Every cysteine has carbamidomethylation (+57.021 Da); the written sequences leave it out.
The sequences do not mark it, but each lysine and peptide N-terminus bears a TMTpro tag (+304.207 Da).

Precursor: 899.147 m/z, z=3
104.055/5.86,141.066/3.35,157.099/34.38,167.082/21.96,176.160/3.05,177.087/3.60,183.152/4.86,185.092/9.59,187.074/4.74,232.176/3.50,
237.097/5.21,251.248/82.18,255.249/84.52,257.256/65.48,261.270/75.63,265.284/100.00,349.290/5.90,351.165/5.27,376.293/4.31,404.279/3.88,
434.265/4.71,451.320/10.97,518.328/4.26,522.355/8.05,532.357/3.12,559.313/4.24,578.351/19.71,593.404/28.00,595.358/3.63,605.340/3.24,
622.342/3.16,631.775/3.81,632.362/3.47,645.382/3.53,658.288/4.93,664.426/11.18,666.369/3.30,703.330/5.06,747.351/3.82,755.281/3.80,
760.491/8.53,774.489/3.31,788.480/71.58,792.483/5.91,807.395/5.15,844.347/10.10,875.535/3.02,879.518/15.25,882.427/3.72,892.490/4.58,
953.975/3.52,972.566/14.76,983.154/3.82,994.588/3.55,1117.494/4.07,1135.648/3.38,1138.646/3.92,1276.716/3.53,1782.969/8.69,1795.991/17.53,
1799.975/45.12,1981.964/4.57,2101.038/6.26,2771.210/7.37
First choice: VSSPLPSPSAMSDAANSQAAAK
Est. probability: 0.99
Elemental formula: C102[13C]14H193N27[15N]4O39S
Measured neutral mass: 2694.419 Da
Peak annotations: 788.480 b5; 593.404 y3; 578.351 b3; 879.518 y6; 972.566 b7; 664.426 y4; 451.320 y1; 760.491 a5; 522.355 y2; 2101.038 y19-NH3; 792.483 y5; 104.055 M immonium; 376.293 a1; 559.313 y9-H2O^2; 1138.646 b9-H2O; 404.279 b1; 1135.648 y9

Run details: The sample is from Cricetulus griseus. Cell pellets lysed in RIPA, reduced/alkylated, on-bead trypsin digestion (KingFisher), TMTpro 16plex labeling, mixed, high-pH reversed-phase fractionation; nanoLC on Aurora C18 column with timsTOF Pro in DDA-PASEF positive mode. Experimental condition: run type: fraction series; strain: CHO-K1 GS; material: cells; extract: tryptic peptides, high pH reversed-phase fraction; fraction: fraction 3. Digestion was done with trypsin. The peptides were measured on timsTOF Pro.